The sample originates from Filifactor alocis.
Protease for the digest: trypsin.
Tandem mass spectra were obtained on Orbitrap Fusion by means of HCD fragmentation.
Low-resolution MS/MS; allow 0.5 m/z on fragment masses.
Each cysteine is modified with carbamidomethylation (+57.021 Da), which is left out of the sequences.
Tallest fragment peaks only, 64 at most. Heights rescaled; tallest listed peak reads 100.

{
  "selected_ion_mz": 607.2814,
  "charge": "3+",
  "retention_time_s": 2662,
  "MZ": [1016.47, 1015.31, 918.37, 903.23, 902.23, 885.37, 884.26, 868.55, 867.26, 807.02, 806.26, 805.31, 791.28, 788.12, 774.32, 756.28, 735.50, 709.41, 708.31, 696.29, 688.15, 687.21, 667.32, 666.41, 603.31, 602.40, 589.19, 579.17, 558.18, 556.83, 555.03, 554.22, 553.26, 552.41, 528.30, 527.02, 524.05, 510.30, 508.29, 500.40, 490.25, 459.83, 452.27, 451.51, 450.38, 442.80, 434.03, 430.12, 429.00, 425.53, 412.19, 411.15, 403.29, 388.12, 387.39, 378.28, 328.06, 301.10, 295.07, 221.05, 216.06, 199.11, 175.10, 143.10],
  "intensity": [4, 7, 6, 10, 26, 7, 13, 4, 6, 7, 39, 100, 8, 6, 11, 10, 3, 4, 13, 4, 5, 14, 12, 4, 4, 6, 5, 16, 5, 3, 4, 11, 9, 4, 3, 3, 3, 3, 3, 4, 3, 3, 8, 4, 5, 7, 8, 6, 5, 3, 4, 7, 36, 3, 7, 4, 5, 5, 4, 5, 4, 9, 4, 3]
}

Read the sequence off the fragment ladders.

Taking the precursor at m/z 607.2814 with its charge of 3+, we get a neutral mass of 1818.822 Da.

y series, reading in from the C-terminus, initial value water plus a proton (19.018):
y1 175.10: +156.08 = R
y ion 579.17: +404.07 = an unassigned stretch
y ion 708.31: +129.14 = E
y ion 805.31: +97.00 = P
y ion 918.37: +113.06 = L/I
From the end of the y ladder to the whole peptide (MH+): 901.46 = an unassigned stretch

b ions read from the N-terminal end; the starting point is a proton (1.007):
b2 301.10: +300.09 = a gap, perhaps H + Y, or N + W
b3 430.12: +129.02 = E
b4 558.18: +128.06 = K/Q
b5 687.21: +129.03 = E
b6 774.32: +87.11 = S
b7 902.23: +127.91 = K/Q
b8 1015.31: +113.08 = L/I

That gives <gap 300.09>E(K/Q)ES(K/Q)LPE<gap 404.07>R; these steps do not settle the rest. Mass does not tell L from I, so L stands for either.

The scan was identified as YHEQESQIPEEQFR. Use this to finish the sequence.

Gap 300.09 -> YH (300.122)
Gap 404.07 -> EQF (404.170)
Its calculated mass is 1818.817 Da, and the precursor gives 1818.822.

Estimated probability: 99%
Fragment ions: 805.31 (y6) | 806.26 (y6 isotope) | 403.29 (y6^2) | 902.23 (b7) | 579.17 (y4) | 687.21 (b5) | 884.26 (b7-H2O) | 708.31 (y5) | 774.32 (b6) | 756.28 (b6-H2O) | 903.23 (b7 isotope) | 553.26 (y13^3) | 885.37 (b7-H2O isotope) | 1015.31 (b8) | 430.12 (b3) | 918.37 (y7) | 301.10 (b2) | 688.15 (b5 isotope) | 558.18 (b4) | 175.10 (y1) | 709.41 (y5 isotope) | 1016.47 (b8 isotope) | 508.29 (b8^2) | 459.83 (y7^2) | 556.83 (b9^2)